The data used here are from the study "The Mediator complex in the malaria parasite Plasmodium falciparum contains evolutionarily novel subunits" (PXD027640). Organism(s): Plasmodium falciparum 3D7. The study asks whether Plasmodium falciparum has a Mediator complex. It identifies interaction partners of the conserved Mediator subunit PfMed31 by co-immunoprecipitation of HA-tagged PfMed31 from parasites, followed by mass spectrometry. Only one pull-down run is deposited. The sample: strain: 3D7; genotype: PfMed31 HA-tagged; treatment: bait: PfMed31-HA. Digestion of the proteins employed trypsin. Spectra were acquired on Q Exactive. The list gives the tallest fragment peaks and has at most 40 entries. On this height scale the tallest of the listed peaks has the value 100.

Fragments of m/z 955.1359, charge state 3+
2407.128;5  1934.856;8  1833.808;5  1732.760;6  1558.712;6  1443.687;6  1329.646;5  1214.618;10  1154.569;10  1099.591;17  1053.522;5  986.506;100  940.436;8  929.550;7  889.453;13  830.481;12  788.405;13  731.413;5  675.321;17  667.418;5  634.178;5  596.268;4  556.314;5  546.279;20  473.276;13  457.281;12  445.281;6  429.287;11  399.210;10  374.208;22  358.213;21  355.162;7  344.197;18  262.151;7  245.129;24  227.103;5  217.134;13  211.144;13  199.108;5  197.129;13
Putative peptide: VPFLPLYVTTC[+71.0371]DNDDLPTLEFHSR, probability 90%
Modifications: propionamide on C11; Chemical formula: C130H195N31O40S; Calculated monoisotopic mass: 2862.3898 Da; Mass error: -1.4 ppm; Matched intensity: 89%; Cleavages seen: 20 of 23; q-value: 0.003; Order not fixed by the main ion series: V1-P2, P5-L6, S23-R24
Explained peaks: b2 = 197.13 | internal PT = 199.11 | internal LP = 211.14 | internal PF-CO = 217.13 | internal PF = 245.13 | y2 = 262.15 | b3 = 344.20 | internal PFL = 358.21 | internal PLY = 374.21 | y3 = 399.21 | a4 = 429.29 | b4 = 457.28 | internal PLYV = 473.28 | y4 = 546.28 | b6 = 667.42 | y5 = 675.32 | internal PFLPLY = 731.41 | y6 = 788.41 | b7 = 830.48 | y7 = 889.45 | b8 = 929.55 | y8 = 986.51 | y9 = 1099.59 | y10 = 1214.62 | y11 = 1329.65 | y12 = 1443.69 | y13 = 1558.71 | y14 = 1732.76 | y15 = 1833.81 | y16 = 1934.86 | y20 = 2407.13